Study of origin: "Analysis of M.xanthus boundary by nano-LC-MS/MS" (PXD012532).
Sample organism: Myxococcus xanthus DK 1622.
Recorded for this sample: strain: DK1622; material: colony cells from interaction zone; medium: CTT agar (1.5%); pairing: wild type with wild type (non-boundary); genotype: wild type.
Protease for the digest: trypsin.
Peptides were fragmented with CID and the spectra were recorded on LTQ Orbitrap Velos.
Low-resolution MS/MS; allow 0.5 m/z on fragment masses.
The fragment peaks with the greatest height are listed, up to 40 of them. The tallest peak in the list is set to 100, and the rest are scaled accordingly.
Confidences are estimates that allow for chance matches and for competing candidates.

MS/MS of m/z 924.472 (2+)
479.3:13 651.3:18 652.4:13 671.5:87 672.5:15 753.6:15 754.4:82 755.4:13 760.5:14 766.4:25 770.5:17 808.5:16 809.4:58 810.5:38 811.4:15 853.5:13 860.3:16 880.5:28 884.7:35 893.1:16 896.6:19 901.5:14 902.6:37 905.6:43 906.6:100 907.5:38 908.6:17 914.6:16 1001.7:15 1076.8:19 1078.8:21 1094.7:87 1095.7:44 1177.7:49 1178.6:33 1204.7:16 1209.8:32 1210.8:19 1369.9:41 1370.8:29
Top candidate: VEIHC(+57.02)DPLNVPSAAVAR (almost certain, 99%)
PTMs: carbamidomethylation on C5
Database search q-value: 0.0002
Protein match: Acetyltransferase, GNAT family (MXAN_1633, Q1DBT8)
Taxon: Myxococcus xanthus
Measured neutral mass: 1846.929 Da
Order not fixed by the main ion series: V1-H4, P7-L8, P11-R17
What each peak is:
479.3 → b4
671.5 → y7
672.5 → y7 iso1
754.4 → b6
755.4 → b6 iso1
770.5 → y8
884.7 → y9
1076.8 → y11-18
1094.7 → y11
1095.7 → y11 iso1
1177.7 → b10
1178.6 → b10 iso1
1209.8 → y12
1210.8 → y12 iso1
1369.9 → y13
1370.8 → y13 iso1